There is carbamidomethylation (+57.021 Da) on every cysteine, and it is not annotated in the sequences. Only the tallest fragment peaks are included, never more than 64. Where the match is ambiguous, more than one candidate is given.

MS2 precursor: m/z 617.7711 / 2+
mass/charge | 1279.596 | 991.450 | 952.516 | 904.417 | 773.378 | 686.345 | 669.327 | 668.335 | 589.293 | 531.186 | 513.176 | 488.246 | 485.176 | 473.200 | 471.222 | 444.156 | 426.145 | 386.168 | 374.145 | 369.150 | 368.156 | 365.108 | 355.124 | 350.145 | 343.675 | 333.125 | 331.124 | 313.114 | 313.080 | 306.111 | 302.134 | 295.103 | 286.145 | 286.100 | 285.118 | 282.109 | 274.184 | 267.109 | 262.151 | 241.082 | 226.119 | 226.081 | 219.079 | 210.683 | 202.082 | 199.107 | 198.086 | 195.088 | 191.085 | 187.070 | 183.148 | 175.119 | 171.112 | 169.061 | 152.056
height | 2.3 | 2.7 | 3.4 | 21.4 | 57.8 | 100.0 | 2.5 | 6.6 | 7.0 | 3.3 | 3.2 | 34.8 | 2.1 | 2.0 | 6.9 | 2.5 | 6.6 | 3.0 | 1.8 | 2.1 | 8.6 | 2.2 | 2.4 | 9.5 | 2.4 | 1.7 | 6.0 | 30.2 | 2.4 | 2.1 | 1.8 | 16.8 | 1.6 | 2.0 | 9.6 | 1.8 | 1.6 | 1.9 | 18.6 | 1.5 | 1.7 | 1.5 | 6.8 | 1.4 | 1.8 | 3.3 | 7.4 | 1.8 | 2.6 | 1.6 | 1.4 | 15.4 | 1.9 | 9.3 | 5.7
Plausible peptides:
  EGGSMSPTPESR, 99%
Modified residues: none; Molecular formula: C48H79N15O21S; Monoisotopic mass: 1233.5296 Da; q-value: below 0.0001; Protein: Transcriptional regulator, LysR family (SPO0241, Q5LX30); Protein positions: 53-64; Taxon: Ruegeria pomeroyi; Precursor neutral mass: 1233.528 Da; Order not shown by the fragments: E1-G2, P9-E10
Matched peaks: 169.061: b2-H2O; 171.112: internal PT-CO; 175.119: y1; 187.070: b2; 191.085: internal SM-CO; 199.107: internal PT; 202.082: internal GGS; 219.079: internal SM; 226.081: b3-H2O; 262.151: y2; 306.111: internal SMS; 313.114: b4-H2O; 331.124: b4; 333.125: internal GGSM; 343.675: y6 2+; 444.156: b5-H2O; 471.222: y4-NH3; 488.246: y4; 531.186: b6-H2O; 589.293: y5; 668.335: y6-H2O; 669.327: y6-NH3; 686.345: y6; 773.378: y7; 904.417: y8; 991.450: y9

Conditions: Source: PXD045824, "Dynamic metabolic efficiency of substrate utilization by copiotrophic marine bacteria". Species in the dataset: Alteromonas macleodii and Ruegeria pomeroyi DSS-3. Experimental condition: strain: DSS-3; material: cells; medium: acetate. Digestion protease: trypsin. The data come from Orbitrap Fusion.